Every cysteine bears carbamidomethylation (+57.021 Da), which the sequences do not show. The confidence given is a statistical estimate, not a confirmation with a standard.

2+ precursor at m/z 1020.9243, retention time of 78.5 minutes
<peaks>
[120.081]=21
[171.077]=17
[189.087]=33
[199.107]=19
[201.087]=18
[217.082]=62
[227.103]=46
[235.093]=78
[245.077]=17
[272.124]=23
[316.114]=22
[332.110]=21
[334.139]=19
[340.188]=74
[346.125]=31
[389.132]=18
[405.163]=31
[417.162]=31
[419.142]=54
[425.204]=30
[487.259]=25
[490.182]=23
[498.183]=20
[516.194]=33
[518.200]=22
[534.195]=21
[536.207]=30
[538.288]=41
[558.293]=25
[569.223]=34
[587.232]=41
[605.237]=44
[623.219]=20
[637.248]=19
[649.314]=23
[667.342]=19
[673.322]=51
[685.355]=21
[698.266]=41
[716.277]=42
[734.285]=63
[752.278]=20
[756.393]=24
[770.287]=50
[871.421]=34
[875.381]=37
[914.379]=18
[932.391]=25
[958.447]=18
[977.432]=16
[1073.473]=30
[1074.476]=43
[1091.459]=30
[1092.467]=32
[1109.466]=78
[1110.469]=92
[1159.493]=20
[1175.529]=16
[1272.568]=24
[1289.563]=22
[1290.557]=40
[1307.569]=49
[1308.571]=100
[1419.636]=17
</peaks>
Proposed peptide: STTDEAEPTPEIFADSDTD [99%]
Mods: none
Formula: C84H125N19O40
Calculated monoisotopic mass: 2039.8331 Da
Intensity explained: 69%
Peak annotations: [(120.081, "F immonium"), (171.077, "b2-H2O"), (189.087, "b2"), (199.107, "int PT"), (201.087, "int EA"), (217.082, "y2-H2O"), (227.103, "int EP"), (235.093, "y2"), (245.077, "int DE"), (272.124, "b3-H2O"), (316.114, "int DEA"), (332.110, "y3-H2O"), (334.139, "int FAD"), (340.188, "int PEI"), (346.125, "int TDE"), (389.132, "int ADSD"), (405.163, "b4"), (417.162, "int TDEA"), (419.142, "y4-H2O"), (425.204, "int EPTP"), (487.259, "int PEIF"), (516.194, "b5-H2O"), (538.288, "int PTPEI"), (558.293, "int PEIFA"), (587.232, "b6-H2O"), (605.237, "b6"), (623.219, "y6"), (673.322, "int PEIFAD"), (685.355, "int PTPEIF"), (716.277, "b7-H2O"), (734.285, "b7"), (752.278, "y7-H2O"), (770.287, "y7"), (914.379, "b9-H2O"), (932.391, "b9"), (1091.459, "y10-H2O"), (1092.467, "y10-H2O 13C"), (1109.466, "y10"), (1110.469, "y10 13C"), (1289.563, "y12-H2O"), (1307.569, "y12")]

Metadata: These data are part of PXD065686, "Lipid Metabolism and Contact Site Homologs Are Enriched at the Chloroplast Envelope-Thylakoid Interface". Organism: Lathyrus oleraceus. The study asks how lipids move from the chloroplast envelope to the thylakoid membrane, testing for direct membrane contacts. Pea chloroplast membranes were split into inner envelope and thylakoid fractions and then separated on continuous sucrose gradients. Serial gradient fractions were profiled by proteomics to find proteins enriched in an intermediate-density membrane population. Recorded for this sample: material: chloroplast membrane fraction; extract: sucrose gradient membrane fraction, in-gel tryptic digest. The proteins had been digested by trypsin. Instrument of acquisition: Orbitrap Eclipse.